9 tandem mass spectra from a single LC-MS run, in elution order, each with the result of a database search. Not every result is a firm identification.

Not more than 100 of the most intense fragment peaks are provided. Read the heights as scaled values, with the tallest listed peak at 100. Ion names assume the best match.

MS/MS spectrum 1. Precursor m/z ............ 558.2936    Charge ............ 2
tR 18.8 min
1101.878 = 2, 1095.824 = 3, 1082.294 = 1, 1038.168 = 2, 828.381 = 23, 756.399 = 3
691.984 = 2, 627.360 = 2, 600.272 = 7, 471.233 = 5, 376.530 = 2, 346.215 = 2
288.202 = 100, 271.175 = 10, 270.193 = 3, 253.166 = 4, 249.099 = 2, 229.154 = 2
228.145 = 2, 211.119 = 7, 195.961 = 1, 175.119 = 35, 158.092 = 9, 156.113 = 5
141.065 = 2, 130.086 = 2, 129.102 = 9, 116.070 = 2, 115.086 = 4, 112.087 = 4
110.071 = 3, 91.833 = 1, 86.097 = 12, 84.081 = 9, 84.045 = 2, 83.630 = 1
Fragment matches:
* 84.045 = imm(E-H2O)
* 86.097 = imm(L/I)
* 112.087 = imm(R-NH3)
* 158.092 = y1-NH3+
* 175.119 = y1+
* 211.119 = b2-NH3+
* 228.145 = b2+
* 270.193 = y2-H2O+
* 271.175 = y2-NH3+
* 288.202 = y2+
* 471.233 = b4+
* 600.272 = b5+
* 828.381 = b7+
Ranking:
1. ARNEELDIR [0.90]
PTMs: none
Formula: C45H78N16O17
Share of listed intensity explained: 77%
Source protein: Cell shape-determining protein MreB (mbl, A0A2A8SQ89)
Residues the ladder does not order: A1-R2, N3-E4, L6-D7

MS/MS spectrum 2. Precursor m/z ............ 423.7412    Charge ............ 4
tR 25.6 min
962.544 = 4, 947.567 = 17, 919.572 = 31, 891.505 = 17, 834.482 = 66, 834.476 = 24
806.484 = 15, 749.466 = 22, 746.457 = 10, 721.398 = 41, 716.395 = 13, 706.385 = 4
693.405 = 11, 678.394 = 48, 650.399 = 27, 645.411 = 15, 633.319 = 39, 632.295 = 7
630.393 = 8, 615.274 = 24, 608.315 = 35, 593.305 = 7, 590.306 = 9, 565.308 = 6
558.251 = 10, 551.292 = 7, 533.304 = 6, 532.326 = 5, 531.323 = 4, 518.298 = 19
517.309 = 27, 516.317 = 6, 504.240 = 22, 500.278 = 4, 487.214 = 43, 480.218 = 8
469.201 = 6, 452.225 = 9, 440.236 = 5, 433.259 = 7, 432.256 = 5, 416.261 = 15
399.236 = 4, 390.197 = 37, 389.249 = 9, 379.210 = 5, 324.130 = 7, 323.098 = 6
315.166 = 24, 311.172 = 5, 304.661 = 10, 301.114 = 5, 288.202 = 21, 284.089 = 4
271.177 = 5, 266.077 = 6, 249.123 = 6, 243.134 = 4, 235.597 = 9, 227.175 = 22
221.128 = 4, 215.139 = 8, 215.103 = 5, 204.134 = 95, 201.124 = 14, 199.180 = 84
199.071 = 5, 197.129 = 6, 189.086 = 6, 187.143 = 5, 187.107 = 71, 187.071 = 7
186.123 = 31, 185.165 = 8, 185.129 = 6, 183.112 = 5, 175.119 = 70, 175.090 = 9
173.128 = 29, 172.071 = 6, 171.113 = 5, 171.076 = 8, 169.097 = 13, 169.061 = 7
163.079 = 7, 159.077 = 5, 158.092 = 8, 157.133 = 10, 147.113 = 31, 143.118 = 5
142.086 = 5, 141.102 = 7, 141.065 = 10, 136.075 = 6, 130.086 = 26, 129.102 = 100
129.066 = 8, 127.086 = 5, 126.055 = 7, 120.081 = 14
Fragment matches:
* 129.102 = y1-H2O+
* 130.086 = y1-NH3+
* 147.113 = y1+
* 186.123 = y2-H2O+
* 187.107 = y2-NH3+
* 199.180 = a2+
* 204.134 = y2+
* 227.175 = b2+
* 301.114 = int(NGE)
* 315.166 = y3-H2O+
* 324.130 = int(GEH)
* 390.197 = y4+
* 452.225 = int(KGEH)
* 487.214 = y5-NH3+
* 504.240 = y5+
* 558.251 = y6-NH3+
* 615.274 = y7-NH3+
* 632.295 = y7+
* 650.399 = a6+
* 678.394 = b6+
* 806.484 = a8+
* 834.482 = b8+
* 919.572 = a9+
* 947.567 = b9+
Ranking:
1. LLKGEHVGLIGANGEGK [0.99]
PTMs: none
Formula: C74H126N22O23
Share of listed intensity explained: 51%
Residues the ladder does not order: K3-H6, V7-G8, G11-A12, G14-E15

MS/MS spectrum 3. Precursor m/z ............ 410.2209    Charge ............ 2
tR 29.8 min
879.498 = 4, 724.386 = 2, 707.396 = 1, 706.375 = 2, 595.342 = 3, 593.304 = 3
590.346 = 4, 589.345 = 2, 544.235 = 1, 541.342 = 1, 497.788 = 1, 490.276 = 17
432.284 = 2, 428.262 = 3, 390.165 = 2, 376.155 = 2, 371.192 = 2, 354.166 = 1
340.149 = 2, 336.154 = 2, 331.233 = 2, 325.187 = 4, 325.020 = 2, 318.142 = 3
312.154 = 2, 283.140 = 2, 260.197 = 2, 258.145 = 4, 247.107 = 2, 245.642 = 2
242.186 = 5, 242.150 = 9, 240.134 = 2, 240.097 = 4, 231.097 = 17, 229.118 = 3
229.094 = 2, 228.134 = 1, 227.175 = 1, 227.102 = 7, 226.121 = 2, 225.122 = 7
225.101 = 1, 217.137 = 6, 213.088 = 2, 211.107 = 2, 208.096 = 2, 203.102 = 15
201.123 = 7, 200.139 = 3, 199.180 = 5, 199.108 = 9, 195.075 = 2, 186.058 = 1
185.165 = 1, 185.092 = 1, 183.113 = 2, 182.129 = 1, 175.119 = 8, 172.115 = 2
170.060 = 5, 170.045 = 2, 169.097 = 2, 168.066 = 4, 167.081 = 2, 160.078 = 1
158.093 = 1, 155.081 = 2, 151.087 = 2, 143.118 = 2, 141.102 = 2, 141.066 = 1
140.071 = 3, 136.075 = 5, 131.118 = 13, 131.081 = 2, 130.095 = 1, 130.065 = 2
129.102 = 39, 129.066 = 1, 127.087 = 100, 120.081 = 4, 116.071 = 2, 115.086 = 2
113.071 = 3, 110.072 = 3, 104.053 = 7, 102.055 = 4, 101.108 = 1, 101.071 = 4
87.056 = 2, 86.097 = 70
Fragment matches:
* 102.055 = imm(E)
* 120.081 = imm(F)
* 158.093 = y1-NH3+
* 175.119 = y1+
* 203.102 = a2+
* 213.088 = b2-H2O+
* 231.097 = b2+
* 245.642 = y4++
* 312.154 = b3-H2O+
* 490.276 = y4+
* 589.345 = y5+
Ranking:
1. TEVPAFR [0.35]
2. none of these [0.65]

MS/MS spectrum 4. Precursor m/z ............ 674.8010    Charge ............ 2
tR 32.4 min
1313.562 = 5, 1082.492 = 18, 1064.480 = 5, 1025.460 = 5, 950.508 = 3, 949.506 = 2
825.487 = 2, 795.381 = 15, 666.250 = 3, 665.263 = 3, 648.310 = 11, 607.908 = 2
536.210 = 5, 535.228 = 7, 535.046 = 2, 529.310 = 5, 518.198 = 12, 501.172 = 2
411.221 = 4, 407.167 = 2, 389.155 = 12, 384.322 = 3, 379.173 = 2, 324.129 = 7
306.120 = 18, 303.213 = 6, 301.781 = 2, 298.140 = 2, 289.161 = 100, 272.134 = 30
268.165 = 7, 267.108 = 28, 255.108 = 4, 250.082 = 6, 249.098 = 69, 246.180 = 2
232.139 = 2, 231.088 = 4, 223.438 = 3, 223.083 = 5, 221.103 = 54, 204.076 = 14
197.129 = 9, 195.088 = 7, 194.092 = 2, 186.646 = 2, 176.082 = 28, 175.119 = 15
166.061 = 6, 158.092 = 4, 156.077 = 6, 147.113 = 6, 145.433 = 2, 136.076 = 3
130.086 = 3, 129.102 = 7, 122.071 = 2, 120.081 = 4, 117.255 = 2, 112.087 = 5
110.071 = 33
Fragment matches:
* 110.071 = imm(H)
* 112.087 = imm(R-NH3)
* 120.081 = imm(F)
* 158.092 = y1-NH3+
* 175.119 = y1+
* 195.088 = int(HG)
* 249.098 = b2-H2O+
* 267.108 = b2+
* 272.134 = y2-NH3+
* 289.161 = y2+
* 306.120 = b3-H2O+
* 324.129 = b3+
* 407.167 = b4-H2O+
* 518.198 = y4-NH3+
* 535.228 = y4+
* 536.210 = b5-H2O+
* 648.310 = y5+
* 795.381 = y6+
* 1025.460 = y8+
* 1064.480 = y9-H2O+
* 1082.492 = y9+
Ranking:
1. EHGTEFLMDNR [0.99]
PTMs: none
Formula: C56H85N17O20S
Share of listed intensity explained: 63%
Source protein: Asparagine--tRNA ligase (asnS, A0A0B6AUY3)
Residues the ladder does not order: E1-H2, T4-E5, M8-D9

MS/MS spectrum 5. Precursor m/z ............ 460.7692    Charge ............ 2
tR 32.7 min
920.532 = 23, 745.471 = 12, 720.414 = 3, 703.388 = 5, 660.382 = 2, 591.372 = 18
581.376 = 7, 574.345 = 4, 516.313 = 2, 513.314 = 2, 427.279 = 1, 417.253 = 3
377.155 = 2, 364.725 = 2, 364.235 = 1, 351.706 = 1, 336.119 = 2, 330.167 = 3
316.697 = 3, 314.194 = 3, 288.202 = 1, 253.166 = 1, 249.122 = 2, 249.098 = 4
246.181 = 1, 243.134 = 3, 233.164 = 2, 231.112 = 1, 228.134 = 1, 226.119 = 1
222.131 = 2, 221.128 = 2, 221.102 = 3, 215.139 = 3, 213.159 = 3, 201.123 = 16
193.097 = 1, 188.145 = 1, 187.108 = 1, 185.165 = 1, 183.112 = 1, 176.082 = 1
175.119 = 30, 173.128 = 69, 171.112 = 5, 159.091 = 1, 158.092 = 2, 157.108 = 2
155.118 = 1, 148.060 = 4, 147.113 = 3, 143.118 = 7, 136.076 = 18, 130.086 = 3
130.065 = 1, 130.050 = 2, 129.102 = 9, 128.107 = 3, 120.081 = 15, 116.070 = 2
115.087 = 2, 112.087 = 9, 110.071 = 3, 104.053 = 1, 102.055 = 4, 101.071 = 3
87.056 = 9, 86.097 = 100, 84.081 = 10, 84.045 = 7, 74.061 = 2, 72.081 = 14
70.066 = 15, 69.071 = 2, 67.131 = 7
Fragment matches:
* 84.045 = imm(E-H2O)
* 86.097 = imm(L/I)
* 102.055 = imm(E)
* 112.087 = imm(R-NH3)
* 120.081 = imm(F)
* 157.108 = y1-H2O+
* 158.092 = y1-NH3+
* 173.128 = a2+
* 175.119 = y1+
* 183.112 = b2-H2O+
* 201.123 = b2+
* 215.139 = int(LE-CO)
* 243.134 = int(LE)
* 314.194 = y2-NH3+
* 330.167 = b3+
* 351.706 = y5-H2O++
* 417.253 = y6++
* 427.279 = y3-NH3+
* 574.345 = y4-NH3+
* 591.372 = y4+
* 703.388 = y5-NH3+
* 720.414 = y5+
* 920.532 = precursor+
Ranking:
1. SLEFLRR [0.90]
PTMs: none
Formula: C41H69N13O11
Share of listed intensity explained: 63%
Source protein: Lipoyl synthase (lipA, A0A0B6AIQ5)
Residues the ladder does not order: F4-R6

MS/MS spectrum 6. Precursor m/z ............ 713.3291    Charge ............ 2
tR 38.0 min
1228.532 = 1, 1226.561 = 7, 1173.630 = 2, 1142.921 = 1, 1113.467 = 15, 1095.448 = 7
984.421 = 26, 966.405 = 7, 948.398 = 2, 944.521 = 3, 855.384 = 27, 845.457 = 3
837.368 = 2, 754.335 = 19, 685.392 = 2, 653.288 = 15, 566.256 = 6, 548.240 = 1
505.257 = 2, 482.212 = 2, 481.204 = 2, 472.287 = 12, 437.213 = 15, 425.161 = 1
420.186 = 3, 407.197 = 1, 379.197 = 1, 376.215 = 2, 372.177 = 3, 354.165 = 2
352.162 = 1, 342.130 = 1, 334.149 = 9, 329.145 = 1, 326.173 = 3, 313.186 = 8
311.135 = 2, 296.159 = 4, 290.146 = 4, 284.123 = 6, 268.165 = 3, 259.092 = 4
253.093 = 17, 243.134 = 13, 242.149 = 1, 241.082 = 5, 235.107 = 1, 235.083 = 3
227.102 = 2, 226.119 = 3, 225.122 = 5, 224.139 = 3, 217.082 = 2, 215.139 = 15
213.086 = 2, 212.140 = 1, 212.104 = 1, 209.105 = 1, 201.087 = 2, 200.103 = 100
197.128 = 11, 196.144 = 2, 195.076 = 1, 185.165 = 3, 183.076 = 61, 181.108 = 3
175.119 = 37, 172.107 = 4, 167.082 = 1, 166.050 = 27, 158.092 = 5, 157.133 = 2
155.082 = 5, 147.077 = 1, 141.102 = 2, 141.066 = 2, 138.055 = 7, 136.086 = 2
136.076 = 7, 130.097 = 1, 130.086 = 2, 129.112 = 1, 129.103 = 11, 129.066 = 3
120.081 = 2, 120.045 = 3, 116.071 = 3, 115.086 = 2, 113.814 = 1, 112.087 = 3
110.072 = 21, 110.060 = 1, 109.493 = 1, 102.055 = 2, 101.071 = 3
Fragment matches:
* 101.071 = imm(Q)
* 102.055 = imm(E)
* 112.087 = imm(R-NH3)
* 120.081 = imm(F)
* 129.112 = imm(R)
* 158.092 = y1-NH3+
* 172.107 = a2+
* 175.119 = y1+
* 183.076 = b2-NH3+
* 200.103 = b2+
* 215.139 = int(LE-CO)
* 217.082 = int(SE)
* 225.122 = int(LE-H2O)
* 241.082 = int(EE-H2O)
* 242.149 = int(QL)
* 243.134 = int(LE)
* 259.092 = int(EE)
* 290.146 = y2+
* 296.159 = b3-NH3+
* 313.186 = b3+
* 354.165 = int(LEE-H2O)
* 372.177 = int(LEE)
* 420.186 = y3-NH3+
* 437.213 = y3+
* 548.240 = y4-H2O+
* 566.256 = y4+
* 653.288 = y5+
* 754.335 = y6+
* 837.368 = y7-H2O+
* 855.384 = y7+
* 984.421 = y8+
* 1095.448 = y9-H2O+
* 1113.467 = y9+
* 1226.561 = y10+
Ranking:
1. AQLEETTSEFDR [0.99]
PTMs: none
Formula: C59H92N16O25
Share of listed intensity explained: 64%
Source protein: Chaperonin GroEL (groL, A0A0B6APH8)
Residues the ladder does not order: A1-Q2

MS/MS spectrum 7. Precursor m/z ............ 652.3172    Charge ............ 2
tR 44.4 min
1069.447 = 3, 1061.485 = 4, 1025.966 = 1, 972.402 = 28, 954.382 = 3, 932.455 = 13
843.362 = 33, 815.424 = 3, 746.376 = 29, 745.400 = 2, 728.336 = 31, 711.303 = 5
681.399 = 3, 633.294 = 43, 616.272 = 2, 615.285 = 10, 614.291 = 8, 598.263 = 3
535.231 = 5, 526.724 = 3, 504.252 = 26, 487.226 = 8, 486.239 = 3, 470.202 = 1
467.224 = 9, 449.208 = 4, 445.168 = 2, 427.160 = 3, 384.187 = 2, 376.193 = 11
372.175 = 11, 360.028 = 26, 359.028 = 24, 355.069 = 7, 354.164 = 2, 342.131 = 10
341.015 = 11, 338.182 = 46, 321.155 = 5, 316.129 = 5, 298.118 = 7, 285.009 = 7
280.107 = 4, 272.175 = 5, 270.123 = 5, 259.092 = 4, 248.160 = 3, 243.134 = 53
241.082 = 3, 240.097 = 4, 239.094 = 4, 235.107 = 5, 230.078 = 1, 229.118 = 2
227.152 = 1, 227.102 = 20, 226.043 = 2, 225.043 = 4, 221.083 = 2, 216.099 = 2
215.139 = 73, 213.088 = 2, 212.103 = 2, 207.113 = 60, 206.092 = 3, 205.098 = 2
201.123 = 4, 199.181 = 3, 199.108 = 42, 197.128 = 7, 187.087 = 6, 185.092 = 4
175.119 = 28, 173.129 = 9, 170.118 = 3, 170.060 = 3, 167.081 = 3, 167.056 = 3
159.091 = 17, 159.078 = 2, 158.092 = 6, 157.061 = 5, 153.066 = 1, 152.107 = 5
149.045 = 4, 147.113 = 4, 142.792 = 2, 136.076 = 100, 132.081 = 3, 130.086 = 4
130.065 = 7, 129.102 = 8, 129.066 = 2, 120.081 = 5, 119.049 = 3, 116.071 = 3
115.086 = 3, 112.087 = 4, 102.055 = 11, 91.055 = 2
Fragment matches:
* 102.055 = imm(E)
* 112.087 = imm(R-NH3)
* 158.092 = y1-NH3+
* 159.091 = imm(W)
* 175.119 = y1+
* 215.139 = a2+
* 243.134 = b2+
* 354.164 = b3-H2O+
* 372.175 = b3+
* 376.193 = y3+
* 427.160 = int(EEW-H2O)
* 445.168 = int(EEW)
* 486.239 = y4-H2O+
* 487.226 = y4-NH3+
* 504.252 = y4+
* 615.285 = y5-H2O+
* 616.272 = y5-NH3+
* 633.294 = y5+
* 746.376 = y6+
* 932.455 = y7+
Ranking:
1. LEEWIEQSNR [0.99]
PTMs: none
Formula: C56H86N16O20
Share of listed intensity explained: 34%
Source protein: General stress protein 13 (yugI, A0A0B6ANP4)
Residues the ladder does not order: L1-E2, S8-N9
Another precursor seems to contribute: AYPEDNFEYR (2+), giving b2+ 235.107, y2+ 338.182, y3+ 467.224, y4+ 614.291, y5+ 728.336, y6+ 843.362, y7+ 972.402

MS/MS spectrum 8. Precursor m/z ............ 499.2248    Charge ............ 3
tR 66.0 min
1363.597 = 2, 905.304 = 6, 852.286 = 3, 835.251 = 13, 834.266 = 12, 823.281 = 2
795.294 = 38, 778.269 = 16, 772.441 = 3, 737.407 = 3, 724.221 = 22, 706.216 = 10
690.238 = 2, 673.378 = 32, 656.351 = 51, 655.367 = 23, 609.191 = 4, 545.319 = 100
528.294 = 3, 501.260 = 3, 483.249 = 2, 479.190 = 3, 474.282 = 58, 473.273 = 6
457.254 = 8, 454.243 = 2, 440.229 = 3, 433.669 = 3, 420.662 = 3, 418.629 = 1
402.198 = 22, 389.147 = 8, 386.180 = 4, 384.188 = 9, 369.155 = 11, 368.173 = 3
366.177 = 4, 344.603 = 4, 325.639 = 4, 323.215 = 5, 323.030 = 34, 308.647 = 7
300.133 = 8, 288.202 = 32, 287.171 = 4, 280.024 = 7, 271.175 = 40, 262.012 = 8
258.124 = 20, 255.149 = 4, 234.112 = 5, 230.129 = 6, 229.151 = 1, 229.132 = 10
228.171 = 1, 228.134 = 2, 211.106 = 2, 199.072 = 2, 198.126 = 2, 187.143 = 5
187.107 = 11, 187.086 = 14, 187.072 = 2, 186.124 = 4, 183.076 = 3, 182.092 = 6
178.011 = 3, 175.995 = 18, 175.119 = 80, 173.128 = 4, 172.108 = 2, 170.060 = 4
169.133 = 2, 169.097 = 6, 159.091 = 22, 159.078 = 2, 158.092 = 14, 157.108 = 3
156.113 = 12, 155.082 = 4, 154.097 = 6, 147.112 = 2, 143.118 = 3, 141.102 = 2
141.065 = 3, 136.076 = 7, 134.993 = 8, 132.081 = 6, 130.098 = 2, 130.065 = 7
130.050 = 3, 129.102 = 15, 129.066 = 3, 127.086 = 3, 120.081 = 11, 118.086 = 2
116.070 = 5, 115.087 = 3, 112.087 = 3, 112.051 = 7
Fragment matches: none
Ranking: no reliable match

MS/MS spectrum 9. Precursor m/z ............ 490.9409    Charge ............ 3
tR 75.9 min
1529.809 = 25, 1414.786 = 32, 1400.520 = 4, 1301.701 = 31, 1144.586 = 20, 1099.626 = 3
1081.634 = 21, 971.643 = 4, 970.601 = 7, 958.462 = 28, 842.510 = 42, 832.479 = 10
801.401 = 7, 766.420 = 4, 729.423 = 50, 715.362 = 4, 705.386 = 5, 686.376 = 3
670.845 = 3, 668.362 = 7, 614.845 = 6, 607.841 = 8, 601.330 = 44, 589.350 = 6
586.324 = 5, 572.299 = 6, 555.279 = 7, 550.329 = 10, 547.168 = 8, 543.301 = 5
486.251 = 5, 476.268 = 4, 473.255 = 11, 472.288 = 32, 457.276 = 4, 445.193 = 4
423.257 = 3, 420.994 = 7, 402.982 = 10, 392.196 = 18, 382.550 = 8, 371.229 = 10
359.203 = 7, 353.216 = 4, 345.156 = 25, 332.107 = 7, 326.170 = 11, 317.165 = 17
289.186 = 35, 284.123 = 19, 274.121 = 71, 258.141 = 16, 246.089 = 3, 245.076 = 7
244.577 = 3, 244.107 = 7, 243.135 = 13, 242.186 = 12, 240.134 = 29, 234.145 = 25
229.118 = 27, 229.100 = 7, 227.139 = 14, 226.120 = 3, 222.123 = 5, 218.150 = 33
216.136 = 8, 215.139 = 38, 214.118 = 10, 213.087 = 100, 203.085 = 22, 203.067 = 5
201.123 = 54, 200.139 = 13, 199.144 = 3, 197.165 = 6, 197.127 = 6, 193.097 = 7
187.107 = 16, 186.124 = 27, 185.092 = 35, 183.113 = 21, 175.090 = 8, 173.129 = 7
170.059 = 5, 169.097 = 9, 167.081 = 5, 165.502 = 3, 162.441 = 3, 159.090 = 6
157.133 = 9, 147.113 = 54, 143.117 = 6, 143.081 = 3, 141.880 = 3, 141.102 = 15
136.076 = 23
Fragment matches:
* 147.113 = y1+
* 215.139 = a2+
* 216.136 = y2-H2O+
* 234.145 = y2+
* 243.135 = b2+
* 476.268 = y4+
* 589.350 = y5+
* 614.845 = y11++
* 670.845 = y12-NH3++
* 686.376 = y6-H2O+
* 832.479 = y7+
Ranking:
1. IEPDAIKDILESK [0.55]
2. none of these [0.45]

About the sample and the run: Sample source (organism): Priestia megaterium NBRC 15308 = ATCC 14581. Proteomic analysis of Priestia megaterium cells on a Q Exactive mass spectrometer. The sample: strain: NBRC 15308 (ATCC 14581). Proteolysis: trypsin. Data acquired on Q Exactive.